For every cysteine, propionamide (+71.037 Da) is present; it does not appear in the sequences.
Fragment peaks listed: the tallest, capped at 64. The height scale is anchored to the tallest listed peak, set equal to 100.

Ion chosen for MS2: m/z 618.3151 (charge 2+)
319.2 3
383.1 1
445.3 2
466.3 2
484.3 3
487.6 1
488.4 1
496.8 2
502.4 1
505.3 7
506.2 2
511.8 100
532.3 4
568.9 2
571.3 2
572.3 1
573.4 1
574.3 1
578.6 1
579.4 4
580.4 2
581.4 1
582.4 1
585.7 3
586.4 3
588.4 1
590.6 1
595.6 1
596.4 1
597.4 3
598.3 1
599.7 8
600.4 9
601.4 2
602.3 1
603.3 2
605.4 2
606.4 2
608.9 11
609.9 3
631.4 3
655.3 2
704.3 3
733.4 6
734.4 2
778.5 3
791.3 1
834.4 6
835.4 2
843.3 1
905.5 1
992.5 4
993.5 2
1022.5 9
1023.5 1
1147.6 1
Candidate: VNPM[+15.9949]FVSGNVR
Confidence in the match: 0.99
Modifications: oxidation on M4; Calculated monoisotopic mass: 1234.6128 Da; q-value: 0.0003; Order not shown by the fragments: P3-M4, S7-R11
Explained peaks:
  532.3 y5
  631.4 y6
  778.5 y7
  1022.5 y9
  511.8 y9^2
  568.9 y10^2
  704.3 b6
  608.9 prec-H2O^2
  1023.5 y9 13C

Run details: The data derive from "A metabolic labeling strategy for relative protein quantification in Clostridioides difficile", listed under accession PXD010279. The sample material stems from Clostridioides difficile 630. The sample: strain: 630Δerm; material: cells; extract: cytosolic protein fraction; medium: brain heart infusion (BHI) complex medium; time: late exponential phase; internal standard: 15N-labelled cells grown on 15N-CDCM. Digestion protease: trypsin. Instrument: LTQ Orbitrap Velos (fragmentation by CID). MS2 resolution: low (0.5 m/z tolerance).